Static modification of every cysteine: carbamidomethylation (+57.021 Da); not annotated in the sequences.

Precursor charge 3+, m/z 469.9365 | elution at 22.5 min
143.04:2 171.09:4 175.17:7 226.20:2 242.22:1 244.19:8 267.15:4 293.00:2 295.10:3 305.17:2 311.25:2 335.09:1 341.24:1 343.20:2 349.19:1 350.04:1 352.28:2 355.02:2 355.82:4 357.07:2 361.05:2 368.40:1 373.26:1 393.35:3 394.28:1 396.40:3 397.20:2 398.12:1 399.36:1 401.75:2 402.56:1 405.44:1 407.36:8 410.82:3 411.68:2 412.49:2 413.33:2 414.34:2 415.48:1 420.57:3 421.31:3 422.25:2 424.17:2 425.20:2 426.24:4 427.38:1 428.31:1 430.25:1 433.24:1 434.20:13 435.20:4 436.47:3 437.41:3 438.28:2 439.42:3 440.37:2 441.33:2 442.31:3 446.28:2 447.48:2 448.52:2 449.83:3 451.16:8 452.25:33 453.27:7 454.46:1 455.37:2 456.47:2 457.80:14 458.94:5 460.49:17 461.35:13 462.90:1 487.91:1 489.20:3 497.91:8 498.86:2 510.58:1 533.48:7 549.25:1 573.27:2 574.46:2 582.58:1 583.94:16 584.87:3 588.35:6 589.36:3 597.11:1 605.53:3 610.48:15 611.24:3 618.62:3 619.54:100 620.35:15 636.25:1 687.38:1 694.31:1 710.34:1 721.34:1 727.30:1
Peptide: AVATAGHIVVSTPGK, 98%
Modifications: none; Calculated mass: 1406.7882 Da; Precursor mass error: -0.3 ppm; Share of listed intensity explained: 39%; Bond coverage: 5 of 14; Protein: RNA helicase (CHLRE_12g526850v5, A0A2K3D4J1); Protein positions: 119-133; Species: Chlamydomonas reinhardtii; Measured neutral mass: 1406.788 Da; Order taken from the database: A1-V2, G6-V9, V10-K15
Fragment matches:
171.09,b2
410.82,b9++
414.34,b5
460.49,b10++ or y9-H2O++
497.91,y10++
533.48,y11++
583.94,y12++
588.35,y6
610.48,y13-H2O++
619.54,y13++

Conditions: Material from Chlamydomonas reinhardtii was analysed. The sample: run type: fraction series; material: whole cells; fraction: 50. Enzyme used for proteolysis: trypsin. How were the ions fragmented? By CID. Fragment m/z values are accurate only to about 0.5.